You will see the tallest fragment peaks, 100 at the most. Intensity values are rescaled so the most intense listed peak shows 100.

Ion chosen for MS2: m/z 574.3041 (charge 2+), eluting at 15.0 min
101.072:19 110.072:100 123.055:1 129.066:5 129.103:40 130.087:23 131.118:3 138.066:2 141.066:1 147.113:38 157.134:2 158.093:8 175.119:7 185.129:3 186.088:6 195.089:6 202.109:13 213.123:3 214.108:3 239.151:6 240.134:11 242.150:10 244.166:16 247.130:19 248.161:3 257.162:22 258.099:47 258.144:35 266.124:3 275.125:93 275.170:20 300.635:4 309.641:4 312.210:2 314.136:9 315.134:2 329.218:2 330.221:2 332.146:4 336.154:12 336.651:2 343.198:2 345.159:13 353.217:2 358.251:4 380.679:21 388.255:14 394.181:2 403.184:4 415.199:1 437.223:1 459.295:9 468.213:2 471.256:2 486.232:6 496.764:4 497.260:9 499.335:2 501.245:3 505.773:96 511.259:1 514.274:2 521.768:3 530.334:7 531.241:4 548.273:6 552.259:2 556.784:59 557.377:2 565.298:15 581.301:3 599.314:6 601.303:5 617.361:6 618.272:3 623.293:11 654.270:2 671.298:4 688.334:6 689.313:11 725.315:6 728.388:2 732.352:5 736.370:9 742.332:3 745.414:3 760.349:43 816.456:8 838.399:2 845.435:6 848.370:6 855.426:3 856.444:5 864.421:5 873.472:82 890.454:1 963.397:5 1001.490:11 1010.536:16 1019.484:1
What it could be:
1. HHGAQSAALQK 99%
Calculated monoisotopic mass: 1146.5894 Da | Precursor mass error: +3.7 ppm | Matched intensity: 74% | Precursor neutral mass: 1146.594 Da | Order not fixed by the main ion series: none
Fragment matches:
  101.072 Q immonium
  110.072 H immonium
  129.066 int. GA
  129.103 y1-H2O
  130.087 y1-NH3
  147.113 y1
  157.134 int. AL-CO
  185.129 int. AL
  195.089 int. HG
  242.150 int. LQ
  247.130 a2
  257.162 y2-H2O
  258.144 y2-NH3
  266.124 b5++
  275.125 b2
  275.170 y2
  300.635 b6-H2O++
  309.641 b6++
  314.136 b3-H2O
  332.146 b3
  336.154 b7-H2O++
  336.651 b7-NH3++
  343.198 int. SAAL
  345.159 b7++
  380.679 b8++
  388.255 y3
  394.181 int. HGAQ
  403.184 b4
  437.223 b9++
  459.295 y4
  496.764 y10-H2O++
  497.260 y10-NH3++
  501.245 b10++
  505.773 y10++
  530.334 y5
  531.241 b5
  565.298 precursor-H2O++
  617.361 y6
  618.272 b6
  671.298 b7-H2O
  689.313 b7
  728.388 y7-NH3
  732.352 a8
  742.332 b8-H2O
  745.414 y7
  760.349 b8
  816.456 y8
  855.426 b9-H2O
  856.444 y9-NH3
  873.472 y9
  1001.490 b10
  1010.536 y10

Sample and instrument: Taxon: Homo sapiens. Experimental condition: material: cell line; strain: IGROV1CP. The sample was digested using trypsin. Frag. method: HCD.